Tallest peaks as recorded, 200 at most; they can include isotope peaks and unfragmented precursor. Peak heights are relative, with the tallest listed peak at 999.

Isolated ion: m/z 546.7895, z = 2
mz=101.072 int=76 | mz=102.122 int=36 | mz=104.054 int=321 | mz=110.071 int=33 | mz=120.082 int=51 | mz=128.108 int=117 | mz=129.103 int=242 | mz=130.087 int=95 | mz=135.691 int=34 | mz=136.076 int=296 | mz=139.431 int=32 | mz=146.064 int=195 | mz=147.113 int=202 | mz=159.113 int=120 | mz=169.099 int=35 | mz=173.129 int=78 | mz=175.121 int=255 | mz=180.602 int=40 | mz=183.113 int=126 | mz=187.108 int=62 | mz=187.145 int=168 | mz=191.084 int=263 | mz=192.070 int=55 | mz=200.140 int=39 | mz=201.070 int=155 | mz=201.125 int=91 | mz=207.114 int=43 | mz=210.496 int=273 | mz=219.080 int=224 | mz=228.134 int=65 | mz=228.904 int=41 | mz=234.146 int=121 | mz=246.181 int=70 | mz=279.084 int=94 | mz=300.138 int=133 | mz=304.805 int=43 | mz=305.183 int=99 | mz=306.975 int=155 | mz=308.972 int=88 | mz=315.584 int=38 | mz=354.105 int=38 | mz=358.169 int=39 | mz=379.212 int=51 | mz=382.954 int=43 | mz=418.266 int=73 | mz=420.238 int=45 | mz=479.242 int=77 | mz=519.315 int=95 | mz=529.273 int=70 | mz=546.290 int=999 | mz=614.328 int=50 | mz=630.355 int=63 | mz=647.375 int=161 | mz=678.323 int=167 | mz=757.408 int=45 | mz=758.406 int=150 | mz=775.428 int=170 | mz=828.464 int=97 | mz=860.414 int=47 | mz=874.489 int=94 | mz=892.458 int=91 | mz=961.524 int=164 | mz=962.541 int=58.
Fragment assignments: 104.054 imm M; 191.084 a2; 129.103 y1-H2O; 219.080 b2; 147.113 y1; 775.428 y7; 961.524 y9; 647.375 y6; 201.070 b2-H2O; 758.406 y7-NH3; 300.138 b3-H2O; 234.146 y2; 159.113 int. SV-CO; 305.183 y3; 519.315 y5; 130.087 y1-NH3; 101.072 imm Q; 418.266 y4; 228.134 int. VQ; 630.355 y6-NH3; 187.108 int. SV; 379.212 y7-H2O^2; 200.140 int. VQ-CO; 169.099 int. SV-H2O
Match: MSVQQTLASK (prob. 0.99)
Modified residues: none; Elemental formula: C45H81N13O16S; Theoretical neutral mass: 1091.5645 Da; Intensity explained: 42%; Residues whose order the peaks leave open: none

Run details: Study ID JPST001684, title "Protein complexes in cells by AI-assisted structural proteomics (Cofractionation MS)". Sampled organism(s): Bacillus subtilis subsp. subtilis str. 168. Conditions of this sample: strain: 168. Proteins were proteolysed with trypsin. Spectra from Q Exactive.